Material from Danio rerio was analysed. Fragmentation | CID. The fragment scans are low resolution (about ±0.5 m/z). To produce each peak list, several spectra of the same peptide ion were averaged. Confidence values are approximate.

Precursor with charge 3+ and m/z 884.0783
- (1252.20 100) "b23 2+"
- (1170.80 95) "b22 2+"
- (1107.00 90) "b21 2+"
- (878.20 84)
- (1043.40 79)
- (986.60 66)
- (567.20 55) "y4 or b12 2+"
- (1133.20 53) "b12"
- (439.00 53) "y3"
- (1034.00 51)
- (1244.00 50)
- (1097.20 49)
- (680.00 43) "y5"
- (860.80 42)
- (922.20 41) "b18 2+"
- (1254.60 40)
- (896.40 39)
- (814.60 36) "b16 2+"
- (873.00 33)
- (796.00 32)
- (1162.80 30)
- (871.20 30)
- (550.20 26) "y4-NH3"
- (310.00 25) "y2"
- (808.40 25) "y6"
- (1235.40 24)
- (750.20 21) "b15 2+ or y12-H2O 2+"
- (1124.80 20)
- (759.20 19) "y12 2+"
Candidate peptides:
  RAAGGEGSSNVFSMFEQSQIQEYK [0.90]
PTMs: none
Formula: C113H172N32O40S
Bond coverage: 7 of 23
Protein: Myosin regulatory light chain 2, skeletal muscle isoform A (mylpfa, O93409)
Location: 9-32
Residues whose order the peaks leave open: R1-F12, S13-E16, Q17-S18, I20-Q21